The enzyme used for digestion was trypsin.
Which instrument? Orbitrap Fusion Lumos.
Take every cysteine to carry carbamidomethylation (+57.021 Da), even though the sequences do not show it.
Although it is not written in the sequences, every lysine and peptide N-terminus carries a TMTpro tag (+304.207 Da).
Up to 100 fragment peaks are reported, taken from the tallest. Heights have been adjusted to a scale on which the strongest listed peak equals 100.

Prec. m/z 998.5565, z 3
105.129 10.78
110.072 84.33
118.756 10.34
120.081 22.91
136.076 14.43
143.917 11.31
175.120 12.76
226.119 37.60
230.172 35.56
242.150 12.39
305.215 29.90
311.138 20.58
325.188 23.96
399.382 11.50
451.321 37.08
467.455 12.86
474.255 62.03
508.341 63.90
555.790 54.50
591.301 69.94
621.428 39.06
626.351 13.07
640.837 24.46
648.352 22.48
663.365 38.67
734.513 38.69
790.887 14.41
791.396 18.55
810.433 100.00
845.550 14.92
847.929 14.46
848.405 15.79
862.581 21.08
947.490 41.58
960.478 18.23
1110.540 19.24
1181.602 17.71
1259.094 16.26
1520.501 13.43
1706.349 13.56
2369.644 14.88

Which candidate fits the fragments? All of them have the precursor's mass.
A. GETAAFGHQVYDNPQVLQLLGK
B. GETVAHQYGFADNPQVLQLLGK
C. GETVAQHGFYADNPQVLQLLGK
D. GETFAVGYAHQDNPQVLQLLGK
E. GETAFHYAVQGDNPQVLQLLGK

Choice E (GETAFHYAVQGDNPQVLQLLGK).

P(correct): 0.99
Interpreted peaks:
imm H	110.072
imm F	120.081
imm Y	136.076
internal-PQ	226.119
internal-LQ	242.150
tag ion	305.215
internal-PQV	325.188
y1	451.321
b6^2	474.255
y2	508.341
b7^2	555.790
b8^2	591.301
y3	621.428
b9^2	640.837
b4	663.365
y4	734.513
b12^2	790.887
b12^2+i	791.396
b5	810.433
y5-17	845.550
y5	862.581
b6	947.490
b15^2	960.478
b7	1110.540
b8	1181.602